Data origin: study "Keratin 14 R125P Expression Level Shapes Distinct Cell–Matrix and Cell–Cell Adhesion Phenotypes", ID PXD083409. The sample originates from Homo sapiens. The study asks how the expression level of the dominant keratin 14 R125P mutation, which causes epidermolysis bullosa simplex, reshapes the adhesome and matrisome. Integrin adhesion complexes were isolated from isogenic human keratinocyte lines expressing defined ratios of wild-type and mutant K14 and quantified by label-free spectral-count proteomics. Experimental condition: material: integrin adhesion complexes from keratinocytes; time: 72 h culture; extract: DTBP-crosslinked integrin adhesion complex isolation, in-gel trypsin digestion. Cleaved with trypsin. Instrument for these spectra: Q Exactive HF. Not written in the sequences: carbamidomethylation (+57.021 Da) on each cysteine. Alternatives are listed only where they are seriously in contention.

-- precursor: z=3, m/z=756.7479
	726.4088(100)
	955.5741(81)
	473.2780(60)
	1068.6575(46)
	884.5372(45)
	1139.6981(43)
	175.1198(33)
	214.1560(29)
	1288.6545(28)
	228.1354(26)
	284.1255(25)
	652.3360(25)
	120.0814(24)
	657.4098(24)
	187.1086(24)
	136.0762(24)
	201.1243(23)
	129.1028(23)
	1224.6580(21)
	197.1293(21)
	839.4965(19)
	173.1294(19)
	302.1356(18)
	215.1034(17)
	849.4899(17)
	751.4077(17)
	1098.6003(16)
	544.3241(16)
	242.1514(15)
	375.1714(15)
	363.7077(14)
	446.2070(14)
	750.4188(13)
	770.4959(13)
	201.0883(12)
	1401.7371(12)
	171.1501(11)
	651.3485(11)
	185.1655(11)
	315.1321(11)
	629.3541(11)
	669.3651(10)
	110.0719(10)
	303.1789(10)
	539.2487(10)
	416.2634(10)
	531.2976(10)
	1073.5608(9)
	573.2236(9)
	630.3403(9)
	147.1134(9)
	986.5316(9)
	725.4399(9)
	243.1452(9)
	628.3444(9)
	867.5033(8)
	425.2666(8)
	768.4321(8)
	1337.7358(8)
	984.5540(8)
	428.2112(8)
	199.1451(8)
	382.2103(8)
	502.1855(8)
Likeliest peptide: QLAENLVVIGGTSM(+15.99)LPGFLHR
ID confidence: 99%
PTMs: oxidation on M14
Molecular formula: C101H166N28O29S
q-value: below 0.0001
Protein: Actin-related protein 10 (ACTR10, Q9NZ32)
Residues whose order the peaks leave open: Q1-L2, A3-L6, G10-T12, G17-F18, L19-H20
Identified fragments:
	726.4088(100) = y6
	955.5741(81) = none
	473.2780(60) = none
	1068.6575(46) = none
	884.5372(45) = none
	1139.6981(43) = none
	175.1198(33) = y1
	214.1560(29) = a2
	1288.6545(28) = y12
	228.1354(26) = internal IGG
	284.1255(25) = none
	652.3360(25) = b6-NH3
	120.0814(24) = F immonium
	657.4098(24) = none
	187.1086(24) = none
	136.0762(24) = none
	201.1243(23) = none
	129.1028(23) = none
	1224.6580(21) = y12-CH4SO
	197.1293(21) = none
	839.4965(19) = y7
	173.1294(19) = none
	302.1356(18) = none
	215.1034(17) = none
	849.4899(17) = b8-H2O
	751.4077(17) = b7-NH3
	1098.6003(16) = none
	544.3241(16) = none
	242.1514(15) = b2
	375.1714(15) = none
	363.7077(14) = y6²⁺
	446.2070(14) = none
	750.4188(13) = b7-H2O
	770.4959(13) = none
	201.0883(12) = none
	1401.7371(12) = y13
	171.1501(11) = none
	651.3485(11) = b6-H2O
	185.1655(11) = none
	315.1321(11) = internal AEN
	629.3541(11) = y5
	669.3651(10) = b6
	110.0719(10) = H immonium
	303.1789(10) = none
	539.2487(10) = b5-NH3
	416.2634(10) = none
	531.2976(10) = none
	1073.5608(9) = y9
	573.2236(9) = none
	630.3403(9) = none
	147.1134(9) = none
	986.5316(9) = y8
	725.4399(9) = none
	243.1452(9) = none
	628.3444(9) = none
	867.5033(8) = b8
	425.2666(8) = y3
	768.4321(8) = b7
	1337.7358(8) = y13-CH4SO
	984.5540(8) = none
	428.2112(8) = none
	199.1451(8) = none
	382.2103(8) = none
	502.1855(8) = none